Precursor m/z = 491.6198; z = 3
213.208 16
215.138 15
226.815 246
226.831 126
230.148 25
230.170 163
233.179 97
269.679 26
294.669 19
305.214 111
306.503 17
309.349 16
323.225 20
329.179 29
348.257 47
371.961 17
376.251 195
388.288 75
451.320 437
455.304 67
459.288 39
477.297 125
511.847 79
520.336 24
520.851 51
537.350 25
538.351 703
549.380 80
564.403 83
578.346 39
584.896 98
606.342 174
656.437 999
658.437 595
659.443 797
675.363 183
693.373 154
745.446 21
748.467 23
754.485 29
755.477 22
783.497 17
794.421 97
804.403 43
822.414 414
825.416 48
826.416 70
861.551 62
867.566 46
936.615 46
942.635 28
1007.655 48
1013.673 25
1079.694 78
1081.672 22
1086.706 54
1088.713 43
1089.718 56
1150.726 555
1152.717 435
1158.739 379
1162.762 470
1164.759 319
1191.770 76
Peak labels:
269.68	y_2(2+)
305.21	cleaved tag
348.26	a_1
376.25	b_1
451.32	y_1
459.29	b_2-H2O
477.30	b_2
520.34	y_2-H2O
538.35	y_2
578.35	a_3
606.34	b_3
675.36	b_4-H2O
693.37	b_4
794.42	a_5
804.40	b_5-H2O
822.41	b_5
Best hit: [+304.2071]-ATESEISK[+304.2071]
ID confidence: 0.99
Modified residues: a TMTpro tag on the N-terminus and a TMTpro tag on K8; Share of listed intensity explained: 29%; Backbone bonds with an ion: 7 of 7; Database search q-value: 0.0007; Protein's organism: Bdellovibrio bacteriovorus; Observed mass: 1471.838 Da; Residues whose order the peaks leave open: none

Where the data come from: The material is from Bdellovibrio bacteriovorus HD100. Proteolytic enzyme: trypsin. Source instrument: Orbitrap Fusion Lumos.